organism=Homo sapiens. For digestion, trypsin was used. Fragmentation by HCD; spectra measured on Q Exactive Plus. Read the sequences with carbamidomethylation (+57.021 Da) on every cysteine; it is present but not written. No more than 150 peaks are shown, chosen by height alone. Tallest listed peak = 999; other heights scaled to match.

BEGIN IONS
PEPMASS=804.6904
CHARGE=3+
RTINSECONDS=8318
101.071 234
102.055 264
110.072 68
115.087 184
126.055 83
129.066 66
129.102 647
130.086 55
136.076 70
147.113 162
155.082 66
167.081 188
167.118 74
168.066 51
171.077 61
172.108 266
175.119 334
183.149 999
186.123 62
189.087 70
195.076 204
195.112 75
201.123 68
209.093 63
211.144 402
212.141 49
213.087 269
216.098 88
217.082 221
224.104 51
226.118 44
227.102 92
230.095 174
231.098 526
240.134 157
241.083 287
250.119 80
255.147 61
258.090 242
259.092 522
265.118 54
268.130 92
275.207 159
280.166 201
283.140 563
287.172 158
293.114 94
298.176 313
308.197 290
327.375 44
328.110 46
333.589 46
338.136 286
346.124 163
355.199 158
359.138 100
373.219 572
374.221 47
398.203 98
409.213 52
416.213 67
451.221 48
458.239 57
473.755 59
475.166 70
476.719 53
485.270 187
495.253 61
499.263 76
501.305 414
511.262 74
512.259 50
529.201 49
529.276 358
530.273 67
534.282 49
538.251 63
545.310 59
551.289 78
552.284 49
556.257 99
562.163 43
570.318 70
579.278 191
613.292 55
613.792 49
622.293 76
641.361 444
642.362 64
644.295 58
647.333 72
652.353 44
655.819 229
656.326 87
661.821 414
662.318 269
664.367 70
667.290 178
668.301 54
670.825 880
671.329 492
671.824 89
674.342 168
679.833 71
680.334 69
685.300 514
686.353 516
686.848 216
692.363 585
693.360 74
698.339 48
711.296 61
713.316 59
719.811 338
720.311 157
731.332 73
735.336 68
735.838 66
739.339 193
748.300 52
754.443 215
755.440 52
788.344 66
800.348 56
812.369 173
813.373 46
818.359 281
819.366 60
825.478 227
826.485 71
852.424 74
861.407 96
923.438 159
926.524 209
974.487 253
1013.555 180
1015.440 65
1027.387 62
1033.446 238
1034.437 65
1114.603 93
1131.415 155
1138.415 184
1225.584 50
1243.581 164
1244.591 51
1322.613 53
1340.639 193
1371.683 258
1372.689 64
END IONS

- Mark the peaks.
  {"147.113": "y1 +K", "275.207": "y2 +K", "501.305": "y4 +PE", "739.339": "y6 +AS[Phospho]", "852.424": "y7 +I", "735.336": "y13++", "259.092": "b2 +EE", "556.257": "b5 +PLS", "685.300": "b6 +E", "129.102": "y1-H2O", "130.086": "y1-NH3", "570.318": "y5-H3PO4", "641.361": "y6-H3PO4", "754.443": "y7-H3PO4", "825.478": "y8-H3PO4", "926.524": "y9-H3PO4", "1013.555": "y10-H3PO4", "1114.603": "y11-H3PO4", "1371.683": "y13-H3PO4", "686.353": "y13-H3PO4++", "923.438": "y17-H3PO4++", "241.083": "b2-H2O", "338.136": "b3-H2O", "451.221": "b4-H2O", "538.251": "b5-H2O", "667.290": "b6-H2O", "102.055": "a1", "231.098": "a2", "280.166": "int. PLS-H2O", "298.176": "int. PLS", "346.124": "int. SEE", "355.199": "int. PEK", "359.138": "int. PCT", "475.166": "int. SEEE", "642.362": "y6-H3PO4 isotope", "735.838": "y13++ isotope", "755.440": "y7-H3PO4 isotope", "826.485": "y8-H3PO4 isotope", "1372.689": "y13-H3PO4 isotope"}

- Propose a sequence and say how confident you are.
  EEPLSEEEPCTSTAIAS[Phospho]PEKK (0.99)

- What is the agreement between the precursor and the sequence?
  The calculated m/z equals 804.6890; accordingly, the error equals +1.8 ppm.

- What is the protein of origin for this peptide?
  Nucleolar protein 58 (NOP58, Q9Y2X3), residues 498 to 518.